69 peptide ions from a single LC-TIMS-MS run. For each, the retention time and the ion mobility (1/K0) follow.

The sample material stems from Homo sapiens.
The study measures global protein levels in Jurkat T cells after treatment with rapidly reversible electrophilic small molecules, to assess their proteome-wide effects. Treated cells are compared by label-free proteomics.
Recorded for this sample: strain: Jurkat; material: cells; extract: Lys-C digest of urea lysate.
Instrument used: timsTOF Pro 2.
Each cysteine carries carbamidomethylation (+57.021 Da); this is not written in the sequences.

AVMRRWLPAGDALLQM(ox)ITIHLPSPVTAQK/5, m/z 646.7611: 44.6 min, 1/K0 0.892
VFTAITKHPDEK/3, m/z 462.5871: 19.1 min, 1/K0 0.740
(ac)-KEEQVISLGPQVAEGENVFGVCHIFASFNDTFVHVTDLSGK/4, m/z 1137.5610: 49.6 min, 1/K0 1.179
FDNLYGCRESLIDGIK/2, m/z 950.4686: 34.7 min, 1/K0 1.126
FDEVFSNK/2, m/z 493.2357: 26.7 min, 1/K0 0.793
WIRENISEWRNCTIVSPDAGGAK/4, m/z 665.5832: 32.5 min, 1/K0 0.937
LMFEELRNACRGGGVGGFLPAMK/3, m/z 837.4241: 39.4 min, 1/K0 0.976
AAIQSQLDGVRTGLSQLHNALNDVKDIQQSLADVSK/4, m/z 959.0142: 48.0 min, 1/K0 1.114
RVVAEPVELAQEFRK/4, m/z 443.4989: 30.7 min, 1/K0 0.761
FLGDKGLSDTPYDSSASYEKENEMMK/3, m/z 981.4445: 31.0 min, 1/K0 1.009
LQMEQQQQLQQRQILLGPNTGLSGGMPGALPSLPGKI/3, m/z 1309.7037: 43.3 min, 1/K0 1.152
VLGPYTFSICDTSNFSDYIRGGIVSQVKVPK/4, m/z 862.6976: 44.6 min, 1/K0 1.031
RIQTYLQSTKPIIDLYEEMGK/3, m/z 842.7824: 40.3 min, 1/K0 0.948
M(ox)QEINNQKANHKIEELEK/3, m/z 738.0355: 37.2 min, 1/K0 0.961
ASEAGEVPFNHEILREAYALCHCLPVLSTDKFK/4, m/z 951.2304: 43.6 min, 1/K0 1.091
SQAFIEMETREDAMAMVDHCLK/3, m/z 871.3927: 37.8 min, 1/K0 1.062
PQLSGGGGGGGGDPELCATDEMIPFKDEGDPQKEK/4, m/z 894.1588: 33.4 min, 1/K0 0.999
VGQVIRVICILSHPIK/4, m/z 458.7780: 38.1 min, 1/K0 0.754
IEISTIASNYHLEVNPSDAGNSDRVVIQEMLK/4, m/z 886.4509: 42.2 min, 1/K0 1.030
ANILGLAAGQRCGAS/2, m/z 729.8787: 31.8 min, 1/K0 0.984
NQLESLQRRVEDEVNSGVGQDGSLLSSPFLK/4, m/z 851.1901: 44.1 min, 1/K0 1.012
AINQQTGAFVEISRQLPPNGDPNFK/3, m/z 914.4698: 36.5 min, 1/K0 0.980
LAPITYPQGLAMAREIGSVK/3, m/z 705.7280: 39.7 min, 1/K0 0.967
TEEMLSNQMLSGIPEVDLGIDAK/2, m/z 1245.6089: 45.6 min, 1/K0 1.250
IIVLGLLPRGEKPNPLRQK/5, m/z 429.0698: 32.7 min, 1/K0 0.756
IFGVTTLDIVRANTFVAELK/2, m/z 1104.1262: 47.4 min, 1/K0 1.268
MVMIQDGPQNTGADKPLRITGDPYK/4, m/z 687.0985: 30.7 min, 1/K0 0.933
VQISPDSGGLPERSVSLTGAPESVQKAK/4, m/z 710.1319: 29.5 min, 1/K0 0.991
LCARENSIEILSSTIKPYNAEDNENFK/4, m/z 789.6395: 35.9 min, 1/K0 0.996
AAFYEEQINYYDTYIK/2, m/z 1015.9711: 40.3 min, 1/K0 1.154
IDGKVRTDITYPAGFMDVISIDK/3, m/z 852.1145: 41.1 min, 1/K0 0.967
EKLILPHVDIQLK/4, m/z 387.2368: 35.5 min, 1/K0 0.728
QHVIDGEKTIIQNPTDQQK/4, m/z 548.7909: 23.3 min, 1/K0 0.823
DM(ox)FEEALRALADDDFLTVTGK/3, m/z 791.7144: 51.4 min, 1/K0 0.884
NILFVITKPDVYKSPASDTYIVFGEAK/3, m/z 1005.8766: 42.7 min, 1/K0 1.106
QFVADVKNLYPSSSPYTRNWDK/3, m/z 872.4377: 34.1 min, 1/K0 0.989
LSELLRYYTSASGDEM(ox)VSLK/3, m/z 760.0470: 36.2 min, 1/K0 0.981
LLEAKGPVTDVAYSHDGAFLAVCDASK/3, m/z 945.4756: 34.9 min, 1/K0 1.015
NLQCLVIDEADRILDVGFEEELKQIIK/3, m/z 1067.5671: 56.7 min, 1/K0 1.223
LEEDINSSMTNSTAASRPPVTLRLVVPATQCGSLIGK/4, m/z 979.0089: 38.6 min, 1/K0 1.103
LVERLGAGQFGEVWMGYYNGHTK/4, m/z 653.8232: 37.7 min, 1/K0 0.919
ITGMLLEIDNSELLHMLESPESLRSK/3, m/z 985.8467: 48.7 min, 1/K0 1.065
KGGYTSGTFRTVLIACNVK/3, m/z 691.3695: 29.7 min, 1/K0 0.919
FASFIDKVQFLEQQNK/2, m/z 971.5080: 38.9 min, 1/K0 1.136
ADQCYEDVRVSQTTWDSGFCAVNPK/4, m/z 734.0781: 34.5 min, 1/K0 0.920
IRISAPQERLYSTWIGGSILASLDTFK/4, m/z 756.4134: 49.2 min, 1/K0 0.869
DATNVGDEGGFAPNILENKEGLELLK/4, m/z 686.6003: 42.6 min, 1/K0 0.900
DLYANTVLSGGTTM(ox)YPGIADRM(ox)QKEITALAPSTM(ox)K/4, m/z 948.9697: 36.6 min, 1/K0 1.073
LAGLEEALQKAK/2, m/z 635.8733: 29.7 min, 1/K0 0.940
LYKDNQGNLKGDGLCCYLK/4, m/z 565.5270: 28.2 min, 1/K0 0.846
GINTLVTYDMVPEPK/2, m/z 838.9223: 38.4 min, 1/K0 1.099
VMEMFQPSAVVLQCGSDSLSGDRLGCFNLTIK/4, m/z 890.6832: 46.6 min, 1/K0 1.071
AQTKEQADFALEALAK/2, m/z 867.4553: 32.2 min, 1/K0 1.074
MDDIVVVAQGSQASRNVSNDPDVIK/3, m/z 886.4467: 32.3 min, 1/K0 1.066
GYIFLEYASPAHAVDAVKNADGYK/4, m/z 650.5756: 39.0 min, 1/K0 0.898
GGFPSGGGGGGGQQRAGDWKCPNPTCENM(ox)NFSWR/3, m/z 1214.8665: 26.8 min, 1/K0 1.049
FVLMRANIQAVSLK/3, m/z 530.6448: 35.9 min, 1/K0 0.824
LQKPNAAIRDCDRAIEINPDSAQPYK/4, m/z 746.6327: 26.5 min, 1/K0 0.916
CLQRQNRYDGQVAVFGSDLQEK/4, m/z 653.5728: 28.4 min, 1/K0 0.882
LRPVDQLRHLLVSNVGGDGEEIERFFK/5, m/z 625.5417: 44.6 min, 1/K0 0.912
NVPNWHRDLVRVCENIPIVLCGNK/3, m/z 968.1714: 37.0 min, 1/K0 1.010
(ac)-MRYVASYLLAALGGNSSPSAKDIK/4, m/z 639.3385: 38.9 min, 1/K0 0.898
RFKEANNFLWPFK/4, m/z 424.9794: 37.3 min, 1/K0 0.739
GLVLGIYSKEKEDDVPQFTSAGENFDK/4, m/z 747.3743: 35.9 min, 1/K0 0.971
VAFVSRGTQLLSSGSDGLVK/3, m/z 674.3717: 34.7 min, 1/K0 0.941
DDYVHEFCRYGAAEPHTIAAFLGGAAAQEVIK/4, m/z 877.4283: 43.7 min, 1/K0 1.073
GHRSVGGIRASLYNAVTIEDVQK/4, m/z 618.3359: 29.7 min, 1/K0 0.861
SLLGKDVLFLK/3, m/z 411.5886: 37.8 min, 1/K0 0.737
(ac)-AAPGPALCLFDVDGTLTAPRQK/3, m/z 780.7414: 45.8 min, 1/K0 1.013